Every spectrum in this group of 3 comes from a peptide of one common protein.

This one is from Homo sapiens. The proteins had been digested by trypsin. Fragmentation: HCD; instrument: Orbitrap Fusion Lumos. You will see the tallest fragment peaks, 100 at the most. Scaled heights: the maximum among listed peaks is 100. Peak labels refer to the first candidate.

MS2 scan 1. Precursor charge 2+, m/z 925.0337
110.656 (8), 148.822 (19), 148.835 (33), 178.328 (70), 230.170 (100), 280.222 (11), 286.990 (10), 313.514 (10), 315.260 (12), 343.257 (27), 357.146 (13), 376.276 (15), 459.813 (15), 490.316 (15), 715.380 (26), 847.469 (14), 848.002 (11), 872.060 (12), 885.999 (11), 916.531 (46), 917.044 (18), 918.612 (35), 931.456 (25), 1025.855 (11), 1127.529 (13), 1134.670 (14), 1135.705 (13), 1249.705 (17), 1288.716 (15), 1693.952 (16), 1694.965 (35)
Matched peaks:
376.276 y1+
490.316 y2+
918.612 y4+
1134.670 y6+
1249.705 y7+
343.257 b1+
715.380 b4+
931.456 b6+
1288.716 b7+
315.260 a1+
916.531 precursor-NH3++
230.170 whole tag
Ranked matches: {"(+229.16)-LQEDTDK(+229.16)ANK(+229.16)": 0.99}

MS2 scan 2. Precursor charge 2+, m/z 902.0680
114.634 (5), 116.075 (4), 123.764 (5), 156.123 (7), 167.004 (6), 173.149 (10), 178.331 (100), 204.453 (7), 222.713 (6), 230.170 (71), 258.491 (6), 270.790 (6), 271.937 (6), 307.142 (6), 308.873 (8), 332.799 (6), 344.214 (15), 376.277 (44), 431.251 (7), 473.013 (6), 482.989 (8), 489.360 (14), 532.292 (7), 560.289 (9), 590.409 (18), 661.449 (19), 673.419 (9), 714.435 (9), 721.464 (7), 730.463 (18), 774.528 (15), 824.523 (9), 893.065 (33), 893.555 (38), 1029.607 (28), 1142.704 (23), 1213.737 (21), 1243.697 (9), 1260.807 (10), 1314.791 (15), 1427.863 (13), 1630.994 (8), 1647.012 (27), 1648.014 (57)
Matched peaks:
376.277 y1+
489.360 y2+
590.409 y3+
661.449 y4+
774.528 y5+
1260.807 y7+
730.463 y9++
344.214 b1+
1029.607 b5+
1142.704 b6+
1213.737 b7+
1314.791 b8+
1427.863 b9+
714.435 b9++
721.464 y9-H2O++
893.065 precursor-H2O++
893.555 precursor-NH3++
230.170 whole tag
Ranked matches: {"(+229.16)-NAQK(+229.16)EIATLK(+229.16)": 0.99}

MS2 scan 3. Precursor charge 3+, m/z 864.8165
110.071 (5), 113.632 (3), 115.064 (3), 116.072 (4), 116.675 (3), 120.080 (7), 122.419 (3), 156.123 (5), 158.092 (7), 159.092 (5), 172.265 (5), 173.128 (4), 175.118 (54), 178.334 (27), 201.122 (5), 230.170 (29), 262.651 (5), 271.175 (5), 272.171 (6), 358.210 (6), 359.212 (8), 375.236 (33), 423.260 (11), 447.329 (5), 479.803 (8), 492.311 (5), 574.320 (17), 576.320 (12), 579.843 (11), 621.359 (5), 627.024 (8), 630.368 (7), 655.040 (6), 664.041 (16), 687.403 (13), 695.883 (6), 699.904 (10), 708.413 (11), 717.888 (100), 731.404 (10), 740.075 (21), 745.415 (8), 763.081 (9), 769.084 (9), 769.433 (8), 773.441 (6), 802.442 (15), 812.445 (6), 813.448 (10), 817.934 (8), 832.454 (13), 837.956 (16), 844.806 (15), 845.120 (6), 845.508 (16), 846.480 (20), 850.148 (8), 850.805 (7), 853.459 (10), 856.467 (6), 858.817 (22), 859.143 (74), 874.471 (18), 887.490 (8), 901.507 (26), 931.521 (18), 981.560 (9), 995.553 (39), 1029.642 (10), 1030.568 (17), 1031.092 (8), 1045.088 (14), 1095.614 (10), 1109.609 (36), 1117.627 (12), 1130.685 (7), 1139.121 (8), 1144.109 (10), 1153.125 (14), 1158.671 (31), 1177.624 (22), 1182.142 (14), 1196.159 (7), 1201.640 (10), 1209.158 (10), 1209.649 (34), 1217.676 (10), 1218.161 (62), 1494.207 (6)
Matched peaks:
175.118 y1+
375.236 y3+
731.404 y6+
802.442 y7+
901.507 y8+
1030.568 y9+
1177.624 y10+
717.888 y12++
817.934 y14++
874.471 y15++
1117.627 y17++
745.415 y17+++
359.212 b1+
845.508 b3+
423.260 b3++
479.803 b4++
1029.642 b5+
1158.671 b6+
579.843 b6++
630.368 b7++
708.413 b8++
846.480 b10++
931.521 b12++
995.553 b13++
1045.088 b14++
1109.609 b15++
1153.125 b16++
1209.649 b17++
158.092 y1-NH3+
271.175 y2-NH3+
358.210 y3-NH3+
621.359 b7-H2O++
699.904 b8-NH3++
773.441 b9-NH3++
837.956 b10-NH3++
887.490 b11-NH3++
1144.109 b16-H2O++
1130.685 a6+
858.817 precursor-H2O+++
859.143 precursor-NH3+++
173.128 int. SL-CO
201.122 int. SL
120.080 immonium F
230.170 whole tag
Ranked matches: {"(+229.16)-EK(+229.16)EIAETRFEVAQVESLR": 0.99}

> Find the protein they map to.
Nucleoprotein TPR (TPR, P12270).